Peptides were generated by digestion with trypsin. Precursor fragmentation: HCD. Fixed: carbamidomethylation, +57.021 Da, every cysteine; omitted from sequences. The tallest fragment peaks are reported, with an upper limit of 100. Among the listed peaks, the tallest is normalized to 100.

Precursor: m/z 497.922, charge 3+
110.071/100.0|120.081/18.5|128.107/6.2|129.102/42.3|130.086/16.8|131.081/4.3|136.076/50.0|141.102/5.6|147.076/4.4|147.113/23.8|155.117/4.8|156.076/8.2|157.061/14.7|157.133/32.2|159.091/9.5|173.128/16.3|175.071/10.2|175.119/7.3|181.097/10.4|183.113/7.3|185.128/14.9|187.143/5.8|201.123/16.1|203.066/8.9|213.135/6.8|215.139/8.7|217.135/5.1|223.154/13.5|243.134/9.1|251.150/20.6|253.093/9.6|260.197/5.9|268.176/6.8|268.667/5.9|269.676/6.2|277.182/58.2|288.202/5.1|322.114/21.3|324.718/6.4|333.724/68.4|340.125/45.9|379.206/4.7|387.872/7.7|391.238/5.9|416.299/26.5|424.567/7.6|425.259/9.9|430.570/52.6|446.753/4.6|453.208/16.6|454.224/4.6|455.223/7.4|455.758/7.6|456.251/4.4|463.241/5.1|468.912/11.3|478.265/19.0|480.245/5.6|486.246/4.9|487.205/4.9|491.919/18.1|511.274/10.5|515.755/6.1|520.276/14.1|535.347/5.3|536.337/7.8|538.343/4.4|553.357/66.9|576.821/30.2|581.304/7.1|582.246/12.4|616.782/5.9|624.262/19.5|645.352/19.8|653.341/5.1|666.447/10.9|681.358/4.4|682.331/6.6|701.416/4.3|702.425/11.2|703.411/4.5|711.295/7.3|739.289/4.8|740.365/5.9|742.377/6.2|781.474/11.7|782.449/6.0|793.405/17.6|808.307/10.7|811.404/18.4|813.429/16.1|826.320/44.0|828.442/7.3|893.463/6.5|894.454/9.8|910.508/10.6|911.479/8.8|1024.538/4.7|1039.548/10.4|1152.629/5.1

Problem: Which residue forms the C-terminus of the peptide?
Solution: Lysine (K)

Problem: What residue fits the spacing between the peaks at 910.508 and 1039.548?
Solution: The distance between the peaks is 129.040, which fits the residue mass of glutamate (E), 129.043.

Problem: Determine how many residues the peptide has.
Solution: Peptide length = 12 residues.

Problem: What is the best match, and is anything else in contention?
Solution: SDHLEEDIHRLK - 99%

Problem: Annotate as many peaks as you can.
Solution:
110.071 immonium H
129.102 y1-H2O
130.086 y1-NH3
147.113 y1
175.071 a2
203.066 b2
215.139 internal-LE-CO
223.154 internal-HL-CO
243.134 internal-LE
251.150 internal-HL
253.093 internal-DH
260.197 y2
268.667 y4-NH3++
277.182 y4++
322.114 b3-H2O
333.724 y5++
340.125 b3
391.238 y6++
416.299 y3
430.570 y10+++
446.753 y7-H2O++
453.208 b4
455.758 y7++
468.912 y11+++
487.205 internal-LEED
491.919 precursor-H2O+++
511.274 y8-H2O++
520.276 y8++
535.347 y4-H2O
536.337 y4-NH3
553.357 y4
576.821 y9++
582.246 b5
616.782 b10++
645.352 y10++
666.447 y5
711.295 b6
781.474 y6
808.307 b7-H2O
826.320 b7
910.508 y7
1039.548 y8
1152.629 y9